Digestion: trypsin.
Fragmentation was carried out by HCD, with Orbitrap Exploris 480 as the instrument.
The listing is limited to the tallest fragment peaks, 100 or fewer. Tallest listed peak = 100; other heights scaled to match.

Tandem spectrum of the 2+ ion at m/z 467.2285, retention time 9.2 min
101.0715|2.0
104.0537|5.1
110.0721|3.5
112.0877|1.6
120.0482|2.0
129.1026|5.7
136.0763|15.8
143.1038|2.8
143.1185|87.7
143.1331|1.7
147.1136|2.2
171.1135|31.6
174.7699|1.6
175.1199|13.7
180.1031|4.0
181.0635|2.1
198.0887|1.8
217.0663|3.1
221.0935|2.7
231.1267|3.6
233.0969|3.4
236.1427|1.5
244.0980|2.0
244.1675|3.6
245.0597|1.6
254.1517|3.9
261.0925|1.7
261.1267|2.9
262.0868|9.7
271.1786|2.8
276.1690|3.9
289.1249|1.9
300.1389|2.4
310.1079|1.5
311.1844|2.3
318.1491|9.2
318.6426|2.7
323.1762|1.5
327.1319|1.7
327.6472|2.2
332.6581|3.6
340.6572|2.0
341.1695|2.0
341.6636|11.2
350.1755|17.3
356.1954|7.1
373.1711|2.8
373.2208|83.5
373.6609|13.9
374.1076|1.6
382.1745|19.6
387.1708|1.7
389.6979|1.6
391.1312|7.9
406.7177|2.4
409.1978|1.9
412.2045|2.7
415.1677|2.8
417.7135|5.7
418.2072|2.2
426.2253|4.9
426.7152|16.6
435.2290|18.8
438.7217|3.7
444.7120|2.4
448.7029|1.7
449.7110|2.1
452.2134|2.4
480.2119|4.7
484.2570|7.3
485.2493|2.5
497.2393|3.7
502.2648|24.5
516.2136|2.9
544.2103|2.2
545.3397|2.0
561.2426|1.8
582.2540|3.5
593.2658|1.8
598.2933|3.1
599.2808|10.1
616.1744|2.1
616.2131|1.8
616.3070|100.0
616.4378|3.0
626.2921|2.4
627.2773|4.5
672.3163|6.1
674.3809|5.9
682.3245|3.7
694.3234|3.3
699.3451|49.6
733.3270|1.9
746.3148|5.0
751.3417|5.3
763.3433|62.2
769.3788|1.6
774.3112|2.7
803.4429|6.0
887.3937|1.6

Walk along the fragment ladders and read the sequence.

Precursor (2+) at m/z 467.2285: neutral mass 932.442 Da.

Reading the y ions from the C-terminus, with water plus a proton (19.018) as the start:
y1 175.1199: +156.1021 = R
y2 276.1690: +101.0491 = T
y3 373.2208: +97.0518 = P
y4 502.2648: +129.0440 = E
y5 616.3070: +114.0422 = N
y6 763.3433: +147.0363 = M(+15.99)
Remainder from the last y ion to MH+: 170.11 = a gap that fits A + V, or G + L/I (order open)

b series from the N-terminal end, starting value H+ (1.007):
b2 171.1135: +170.1062 = a gap that fits A + V, or G + L/I (order open)
b3 318.1491: +147.0356 = M(+15.99)

Result: [170.1062]M(+15.99)NEPTR, incomplete where a mass is shown.

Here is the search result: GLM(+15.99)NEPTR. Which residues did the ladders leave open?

The gap of 170.1062 is GL, calculated 170.106.
Whole peptide: calculated 932.439 Da, measured 932.442.

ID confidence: 99%
Identified fragments:
175.1199,y(1)
276.1690,y(2)
373.2208,y(3)
502.2648,y(4)
616.3070,y(5)
763.3433,y(6)
382.1745,y(6)++
438.7217,y(7)++
171.1135,b(2)
318.1491,b(3)
356.1954,y(3)-NH3
484.2570,y(4)-H2O
598.2933,y(5)-H2O
599.2808,y(5)-NH3
699.3451,y(6)-CH4SO
746.3148,y(6)-NH3
350.1755,y(6)-CH4SO++
373.1711,y(6)-H2O++
373.6609,y(6)-NH3++
406.7177,y(7)-CH4SO++
254.1517,b(3)-CH4SO
300.1389,b(3)-H2O
415.1677,b(4)-NH3
497.2393,b(5)-CH4SO
544.2103,b(5)-NH3
143.1185,a(2)
435.2290,prec-CH4SO++
261.1267,LM(+15.99) internal
262.0868,M(+15.99)N internal
391.1312,M(+15.99)NE internal
104.0537,immonium M
112.0877,immonium R-NH3